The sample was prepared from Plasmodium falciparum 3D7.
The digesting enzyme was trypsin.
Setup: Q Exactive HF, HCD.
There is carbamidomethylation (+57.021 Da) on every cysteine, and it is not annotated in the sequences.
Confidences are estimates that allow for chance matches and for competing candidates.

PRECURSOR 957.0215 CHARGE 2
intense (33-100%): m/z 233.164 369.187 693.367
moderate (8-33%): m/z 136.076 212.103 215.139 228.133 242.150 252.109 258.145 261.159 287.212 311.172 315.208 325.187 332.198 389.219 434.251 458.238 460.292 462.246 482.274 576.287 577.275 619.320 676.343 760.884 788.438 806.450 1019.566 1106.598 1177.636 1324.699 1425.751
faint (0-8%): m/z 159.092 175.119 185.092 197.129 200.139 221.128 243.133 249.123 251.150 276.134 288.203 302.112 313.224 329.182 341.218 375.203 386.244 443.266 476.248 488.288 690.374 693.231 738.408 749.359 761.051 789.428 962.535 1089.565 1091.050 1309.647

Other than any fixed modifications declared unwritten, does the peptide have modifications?
Nope.

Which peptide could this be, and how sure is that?
FLAGVTFASGGVLPNIHNV
Confidence: confident

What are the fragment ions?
{"369.187": "y3", "482.274": "y4", "693.367": "y6", "806.450": "y7", "962.535": "y9", "1019.566": "y10", "1106.598": "y11", "1177.636": "y12", "1324.699": "y13", "1425.751": "y14", "261.159": "b2", "332.198": "b3", "389.219": "b4", "488.288": "b5", "676.343": "y6-NH3", "789.428": "b8-H2O", "1089.565": "b12-H2O", "233.164": "a2", "460.292": "a5", "200.139": "int NI-CO", "212.103": "int PN", "221.128": "int TF-CO", "228.133": "int NI", "242.150": "int LAG", "249.123": "int TF", "251.150": "int IH", "252.109": "int HN", "258.145": "int GVT", "325.187": "int LPN", "329.182": "int AGVT", "341.218": "int LAGV", "462.246": "int PNIH", "576.287": "int PNIHN"}

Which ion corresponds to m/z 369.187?
The peak at m/z 369.187 comes from y3, that is, the last 3 residues (HNV), charge 1+.

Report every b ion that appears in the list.
b2, b3, b4 and b5.

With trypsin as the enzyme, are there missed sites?
No missed sites.

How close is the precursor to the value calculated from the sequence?
Computed m/z 957.0176, giving +4.1 ppm error.